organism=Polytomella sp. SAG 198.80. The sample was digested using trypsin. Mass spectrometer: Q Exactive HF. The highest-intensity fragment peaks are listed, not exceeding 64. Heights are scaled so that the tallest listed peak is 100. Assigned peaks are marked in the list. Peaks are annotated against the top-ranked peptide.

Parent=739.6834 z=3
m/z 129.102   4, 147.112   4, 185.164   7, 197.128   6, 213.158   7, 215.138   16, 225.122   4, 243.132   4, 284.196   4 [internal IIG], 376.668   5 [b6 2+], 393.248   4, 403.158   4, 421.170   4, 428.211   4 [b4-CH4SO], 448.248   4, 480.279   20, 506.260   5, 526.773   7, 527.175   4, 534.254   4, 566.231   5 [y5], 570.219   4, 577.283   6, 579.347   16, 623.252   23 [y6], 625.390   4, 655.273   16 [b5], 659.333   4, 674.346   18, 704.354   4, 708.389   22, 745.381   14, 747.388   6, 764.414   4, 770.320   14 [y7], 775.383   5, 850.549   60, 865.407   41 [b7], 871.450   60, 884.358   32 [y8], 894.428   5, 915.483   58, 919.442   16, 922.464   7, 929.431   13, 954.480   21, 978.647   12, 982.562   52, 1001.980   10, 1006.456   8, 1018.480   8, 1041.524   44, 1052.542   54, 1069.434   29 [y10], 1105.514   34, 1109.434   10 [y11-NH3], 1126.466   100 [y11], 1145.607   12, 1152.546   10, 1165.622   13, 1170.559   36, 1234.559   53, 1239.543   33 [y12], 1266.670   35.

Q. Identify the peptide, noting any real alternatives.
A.
#1 M[+15.9949]KTDYPIIIGGQNFGC[+57.0215]GSSR	0.99
Likely interfering peptide: EIESM[+15.9949]YEVSFVK [z=2] - y1 (147.112), b2 (243.132), y3 (393.248), y4 (480.279), y5 (579.347), y6 (708.389), y7 (871.450), y8 (1018.480), y9 (1105.514), y10 (1234.559)